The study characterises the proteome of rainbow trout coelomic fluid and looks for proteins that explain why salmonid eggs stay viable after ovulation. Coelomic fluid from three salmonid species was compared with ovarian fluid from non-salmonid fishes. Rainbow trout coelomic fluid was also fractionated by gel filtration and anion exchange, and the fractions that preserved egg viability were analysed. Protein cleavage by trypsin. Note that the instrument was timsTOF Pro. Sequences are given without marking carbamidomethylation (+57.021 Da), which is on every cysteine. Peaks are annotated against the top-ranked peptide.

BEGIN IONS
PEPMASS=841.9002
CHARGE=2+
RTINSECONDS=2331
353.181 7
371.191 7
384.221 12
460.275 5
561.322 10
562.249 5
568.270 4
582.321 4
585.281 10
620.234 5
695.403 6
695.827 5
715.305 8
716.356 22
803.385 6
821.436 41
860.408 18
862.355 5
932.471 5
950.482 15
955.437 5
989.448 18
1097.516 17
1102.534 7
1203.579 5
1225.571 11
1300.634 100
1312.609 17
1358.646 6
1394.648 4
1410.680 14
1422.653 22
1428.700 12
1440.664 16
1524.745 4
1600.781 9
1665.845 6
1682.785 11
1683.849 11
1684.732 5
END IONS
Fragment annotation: y4 at 460.28, y5 +T at 561.32, y7 +PY at 821.44, y8 +E at 950.48, y9 +M[Oxidation] at 1097.52, y10 +Q at 1225.57, y11 +S at 1312.61, y12 +Q at 1440.66, b3 +ELQ at 371.19, b7 at 862.36, y8-H2O at 932.47, y12-H2O at 1422.65, b3-H2O at 353.18, b5-H2O at 568.27, b6-H2O at 715.31, parent at 1682.79, int PYTAE at 562.25
Peptide call: ELQSQM[Oxidation]EPYTAELK - firm, 99%
Mods: oxidation on M6 | Elemental formula: C72H115N17O27S | Error: -0.6 ppm | Explained intensity: 41% | Bond coverage: 8 of 13 | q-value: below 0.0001 | Neutral mass: 1681.786 Da